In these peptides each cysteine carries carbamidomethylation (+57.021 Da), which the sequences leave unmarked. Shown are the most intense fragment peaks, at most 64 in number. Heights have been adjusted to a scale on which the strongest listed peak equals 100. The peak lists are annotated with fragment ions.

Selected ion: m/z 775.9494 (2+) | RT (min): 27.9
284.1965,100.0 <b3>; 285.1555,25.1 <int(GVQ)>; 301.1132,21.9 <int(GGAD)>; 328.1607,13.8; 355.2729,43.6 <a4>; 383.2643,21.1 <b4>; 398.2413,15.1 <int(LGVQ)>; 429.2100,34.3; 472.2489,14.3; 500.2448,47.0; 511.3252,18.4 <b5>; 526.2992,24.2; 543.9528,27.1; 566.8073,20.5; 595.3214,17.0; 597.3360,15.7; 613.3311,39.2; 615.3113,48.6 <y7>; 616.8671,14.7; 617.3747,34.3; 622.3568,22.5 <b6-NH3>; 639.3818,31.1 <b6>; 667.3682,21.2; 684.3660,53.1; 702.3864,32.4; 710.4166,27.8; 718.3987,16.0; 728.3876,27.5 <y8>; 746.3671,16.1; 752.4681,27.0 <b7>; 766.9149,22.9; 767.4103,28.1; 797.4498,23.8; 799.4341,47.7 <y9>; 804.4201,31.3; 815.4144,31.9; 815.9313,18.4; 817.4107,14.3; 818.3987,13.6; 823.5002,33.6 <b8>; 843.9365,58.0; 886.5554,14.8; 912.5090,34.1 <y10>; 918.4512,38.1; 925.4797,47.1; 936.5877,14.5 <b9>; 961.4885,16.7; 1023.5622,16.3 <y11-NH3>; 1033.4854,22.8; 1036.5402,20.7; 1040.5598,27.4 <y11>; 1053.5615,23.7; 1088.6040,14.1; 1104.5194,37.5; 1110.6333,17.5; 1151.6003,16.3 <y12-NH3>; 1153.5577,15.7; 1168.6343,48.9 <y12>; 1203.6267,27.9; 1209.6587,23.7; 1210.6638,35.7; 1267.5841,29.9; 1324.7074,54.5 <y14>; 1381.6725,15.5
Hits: {"ILGVQQIAIGGADKAP": "almost certain"}
Formula: C69H119N19O21 | Mass error: +0.9 ppm | Matched intensity: 38% | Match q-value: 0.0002 | Taxon: Myxococcus xanthus | Neutral mass: 1549.884 Da | Order not shown by the fragments: G10-P16

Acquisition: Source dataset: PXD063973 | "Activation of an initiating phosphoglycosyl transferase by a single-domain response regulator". Sample source (organism): Myxococcus xanthus DK 1622. Experimental condition: strain: DK1622 background; material: cells. Proteins were cut into peptides with trypsin. Spectra were recorded on Orbitrap Exploris 480 using HCD fragmentation.